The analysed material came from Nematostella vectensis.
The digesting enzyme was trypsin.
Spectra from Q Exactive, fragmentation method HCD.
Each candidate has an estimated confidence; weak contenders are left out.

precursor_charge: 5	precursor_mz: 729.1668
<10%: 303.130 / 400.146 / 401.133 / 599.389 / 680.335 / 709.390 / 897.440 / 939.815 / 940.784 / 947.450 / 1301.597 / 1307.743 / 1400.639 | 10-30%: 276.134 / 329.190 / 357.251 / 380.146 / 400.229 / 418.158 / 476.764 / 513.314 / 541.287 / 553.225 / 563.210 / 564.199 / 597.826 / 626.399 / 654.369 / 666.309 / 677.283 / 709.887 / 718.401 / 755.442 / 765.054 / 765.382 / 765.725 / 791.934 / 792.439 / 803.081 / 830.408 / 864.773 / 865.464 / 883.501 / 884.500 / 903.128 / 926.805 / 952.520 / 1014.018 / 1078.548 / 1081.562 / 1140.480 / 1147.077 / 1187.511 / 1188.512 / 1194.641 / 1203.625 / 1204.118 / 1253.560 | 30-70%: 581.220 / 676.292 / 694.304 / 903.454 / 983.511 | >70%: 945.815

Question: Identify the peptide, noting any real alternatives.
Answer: SNTDYIIGADSVLHESEDLFQLIESHENKPLK
ID confidence: 0.99
Other candidates: nothing close

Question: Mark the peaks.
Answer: y25^3+ 945.815; b6 694.304; b5 581.220; b6-H2O 676.292; y26^3+ 983.511; y23^3+ isotope 903.454; y11^2+ 654.369; y9 1081.562; b6-NH3 677.283; y3 357.251; y19^2+ 1147.077; y12-NH3^2+ 709.887; b4 418.158; y10^2+ 597.826; y12^2+ 718.401; b5-H2O 563.210; y20^2+ isotope 1204.118; y10 1194.641; y13^2+ isotope 792.439; b5-NH3 564.199; y19^3+ isotope 765.382; y23^3+ 903.128; y8 952.520; y13^2+ 791.934; internal TDY 380.146; y17^2+ 1014.018; y22^3+ 864.773; y18^2+ 1078.548; y24^3+ 926.805; a6 666.309; y20^2+ 1203.625; y9^2+ 541.287; a5 553.225; y19^3+ 765.054; internal FQ 276.134; y8^2+ 476.764; y11 1307.743; b3 303.130; y5 599.389; b4-NH3 401.133; y12-H2O^2+ 709.390; b4-H2O 400.146

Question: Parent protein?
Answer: PDZ GRASP-type domain-containing protein (NEMVEDRAFT_v1g80798, A7RGG6), residues 131 to 162.

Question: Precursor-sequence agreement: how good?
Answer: Computed m/z 729.1652, giving +2.2 ppm error.

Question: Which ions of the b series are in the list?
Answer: b3, b4, b5 and b6.